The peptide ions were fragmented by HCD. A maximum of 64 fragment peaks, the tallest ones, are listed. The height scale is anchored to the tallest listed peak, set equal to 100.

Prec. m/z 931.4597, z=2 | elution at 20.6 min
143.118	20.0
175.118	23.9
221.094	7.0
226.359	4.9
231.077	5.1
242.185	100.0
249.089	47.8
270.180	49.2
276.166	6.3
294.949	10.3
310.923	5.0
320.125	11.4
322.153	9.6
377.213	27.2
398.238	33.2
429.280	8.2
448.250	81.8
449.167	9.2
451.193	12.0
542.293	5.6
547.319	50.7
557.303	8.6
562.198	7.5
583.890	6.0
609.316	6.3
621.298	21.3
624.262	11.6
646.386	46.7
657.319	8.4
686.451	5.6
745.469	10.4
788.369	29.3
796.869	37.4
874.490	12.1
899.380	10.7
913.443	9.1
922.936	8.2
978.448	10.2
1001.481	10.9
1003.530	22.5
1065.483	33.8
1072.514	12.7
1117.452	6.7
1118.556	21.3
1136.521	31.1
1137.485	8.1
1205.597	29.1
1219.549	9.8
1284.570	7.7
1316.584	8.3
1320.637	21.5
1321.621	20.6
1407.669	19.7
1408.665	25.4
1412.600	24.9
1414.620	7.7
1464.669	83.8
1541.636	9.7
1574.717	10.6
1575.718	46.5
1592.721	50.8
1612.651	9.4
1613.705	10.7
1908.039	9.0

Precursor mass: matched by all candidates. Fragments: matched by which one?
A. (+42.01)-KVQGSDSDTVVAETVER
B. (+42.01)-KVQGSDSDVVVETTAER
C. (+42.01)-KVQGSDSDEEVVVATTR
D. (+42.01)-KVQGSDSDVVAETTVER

Answer: C

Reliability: 95%
Other possibilities: K(+42.01)VQGSDSDEEVVVATTR: 5%
Peak labels under the best match: a1 = 143.118, y1 = 175.118, a2 = 242.185, b2 = 270.180, y2 = 276.166, y3 = 377.213, b3 = 398.238, y4 = 448.250, b5 = 542.293, y5 = 547.319, y6 = 646.386, b6 = 657.319, y15-NH3²⁺ = 788.369, y15²⁺ = 796.869, y8 = 874.490, prec-NH3²⁺ = 922.936, y9 = 1003.530, b10 = 1117.452, y10 = 1118.556, y11 = 1205.597, y12 = 1320.637, y13 = 1407.669, y13 isotope = 1408.665, y14 = 1464.669, y15-H2O = 1574.717, y15-NH3 = 1575.718, y15 = 1592.721